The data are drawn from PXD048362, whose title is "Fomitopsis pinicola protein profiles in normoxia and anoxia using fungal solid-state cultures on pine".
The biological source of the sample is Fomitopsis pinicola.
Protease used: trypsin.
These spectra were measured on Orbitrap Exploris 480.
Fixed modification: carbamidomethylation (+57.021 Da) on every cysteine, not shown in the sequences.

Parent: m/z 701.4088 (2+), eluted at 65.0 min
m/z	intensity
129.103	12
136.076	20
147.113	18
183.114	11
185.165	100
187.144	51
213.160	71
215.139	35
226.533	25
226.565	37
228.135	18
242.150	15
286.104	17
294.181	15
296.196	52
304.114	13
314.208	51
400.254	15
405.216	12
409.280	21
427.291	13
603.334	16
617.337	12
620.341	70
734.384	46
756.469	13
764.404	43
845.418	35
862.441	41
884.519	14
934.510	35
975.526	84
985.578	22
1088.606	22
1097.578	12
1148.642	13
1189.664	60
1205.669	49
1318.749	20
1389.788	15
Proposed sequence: LVTILQNPTQFK (about even, 50%) or IVTILQNPTQFK (about even, 50%)
Mass alone cannot separate the I and L versions.
Interpreted peaks (first sequence): 129.103 -> y1-H2O, 147.113 -> y1, 185.165 -> a2, 187.144 -> TI-CO internal, 213.160 -> b2, 215.139 -> TI internal, 242.150 -> LQ internal, 294.181 -> y2, 296.196 -> b3-H2O, 314.208 -> b3, 405.216 -> y3-NH3, 409.280 -> b4-H2O, 427.291 -> b4, 620.341 -> y5, 734.384 -> y6, 845.418 -> y7-NH3, 862.441 -> y7, 975.526 -> y8, 1088.606 -> y9, 1189.664 -> y10
Probably mixed in: INNSGILALGYTQSLRPGVK [z=3] - 228.135 -> b2, 400.254 -> y4, 756.469 -> y7, 985.578 -> y9, 1148.642 -> y10, 1205.669 -> y11, 1318.749 -> y12, 1389.788 -> y13